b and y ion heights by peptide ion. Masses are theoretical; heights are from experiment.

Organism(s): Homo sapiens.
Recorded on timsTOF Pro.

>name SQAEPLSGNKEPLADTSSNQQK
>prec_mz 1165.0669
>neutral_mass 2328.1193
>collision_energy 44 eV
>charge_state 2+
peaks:
{416.178, 7588} [b4];{517.273, 9482} [y4];{604.305, 1897} [y5];{691.337, 4656} [y6];{770.368, 8105} [b8]
{792.385, 10000} [y7];{907.412, 7241} [y8];{978.449, 6895} [y9];{1141.548, 3965} [b11];{1188.585, 1897} [y11]
{1422.722, 5688} [b14]

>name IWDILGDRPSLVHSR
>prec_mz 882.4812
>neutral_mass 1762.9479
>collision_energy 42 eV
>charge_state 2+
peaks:
{262.151, 10000} [y2];{399.210, 2661} [y3];{415.198, 6514} [b3];{498.278, 2385} [y4];{528.282, 3120} [b4]
{641.366, 1835} [b5];{795.447, 2385} [y7]

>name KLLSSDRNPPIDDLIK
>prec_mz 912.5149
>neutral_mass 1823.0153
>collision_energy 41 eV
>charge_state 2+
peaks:
{242.186, 10000} [b2];{260.197, 3845} [y2];{355.270, 4285} [b3];{373.281, 9009} [y3];{488.308, 7144} [y4]
{603.335, 5493} [y5];{644.361, 3516} [b6];{800.462, 1318} [b7];{813.472, 1208} [y7];{910.524, 2307} [y8]
{914.505, 6265} [b8];{1180.668, 6045} [y10];{1336.722, 1428} [b12]

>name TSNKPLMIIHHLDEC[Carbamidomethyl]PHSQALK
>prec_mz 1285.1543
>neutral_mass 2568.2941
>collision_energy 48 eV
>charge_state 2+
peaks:
{546.325, 4348} [y5];{885.486, 10000} [b8];{940.467, 9131} [y8];{1135.629, 9780} [b10];{1272.688, 4783} [b11]

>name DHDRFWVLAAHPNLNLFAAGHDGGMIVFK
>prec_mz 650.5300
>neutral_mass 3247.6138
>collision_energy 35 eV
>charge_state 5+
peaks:
{197.128, 2227} [y3(2+)];{253.093, 1713} [b2];{262.614, 2773} [b4(2+)];{294.181, 10000} [y2];{393.250, 2979} [y3]
{429.188, 3528} [b6(2+)];{478.722, 3115} [b7(2+)];{502.255, 2432} [y9(2+)];{506.334, 925} [y4];{524.221, 1438} [b4]
{530.766, 1918} [y10(2+)];{535.264, 3013} [b8(2+)];{566.284, 753} [y11(2+)];{570.783, 1404} [b9(2+)];{601.803, 1506} [y12(2+)]
{606.301, 788} [b10(2+)];{637.374, 1678} [y5];{671.290, 2534} [b5];{674.831, 2944} [b11(2+)];{675.337, 3220} [y13(2+)]
{694.396, 377} [y6];{723.357, 1678} [b12(2+)];{731.879, 1576} [y14(2+)];{751.417, 2157} [y7];{780.379, 2261} [b13(2+)]
{788.901, 3152} [y15(2+)];{836.921, 1165} [b14(2+)];{845.443, 1541} [y16(2+)];{857.369, 1199} [b6];{866.444, 445} [y8]
{893.942, 1576} [b15(2+)];{950.484, 1918} [b16(2+)];{950.991, 2295} [y18(2+)];{956.437, 2979} [b7];{1003.503, 2192} [y9]
{1024.018, 1335} [b17(2+)];{1060.524, 411} [y10];{1069.521, 856} [b8];{1131.562, 1267} [y11];{1140.558, 2089} [b9]
{1202.599, 925} [y12];{1211.596, 822} [b10];{1249.609, 1438} [b22(2+)];{1348.655, 1506} [b11];{1349.667, 1815} [y13]

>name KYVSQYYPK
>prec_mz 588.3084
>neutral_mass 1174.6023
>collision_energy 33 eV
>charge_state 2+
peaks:
{244.166, 10000} [y2];{292.166, 3611} [b2];{391.234, 2222} [b3];{407.229, 7314} [y3];{570.292, 1296} [y4]
{606.325, 5557} [b5];{698.351, 1111} [y5];{769.388, 5464} [b6];{785.383, 8521} [y6];{884.451, 6206} [y7]
{932.451, 2871} [b7];{1047.515, 5186} [y8]

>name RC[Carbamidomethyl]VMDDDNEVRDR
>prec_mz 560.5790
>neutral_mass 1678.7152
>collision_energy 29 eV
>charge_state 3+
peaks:
{273.161, 10000} [y4(2+)];{274.128, 5337} [b4(2+)];{290.146, 9321} [y2];{317.139, 1053} [b2];{394.704, 8047} [y6(2+)]
{416.207, 3533} [b3];{452.218, 7671} [y7(2+)];{509.731, 9399} [y8(2+)];{545.315, 3008} [y4];{547.248, 5264} [b4]
{567.245, 6392} [y9(2+)];{568.211, 2932} [b9(2+)];{632.765, 4285} [y10(2+)];{662.275, 4512} [b5];{682.299, 8120} [y11(2+)]
{753.309, 902} [b12(2+)];{762.314, 2932} [y12(2+)];{777.302, 4736} [b6];{892.329, 3157} [b7];{1006.372, 2180} [b8]
{1135.414, 1730} [b9]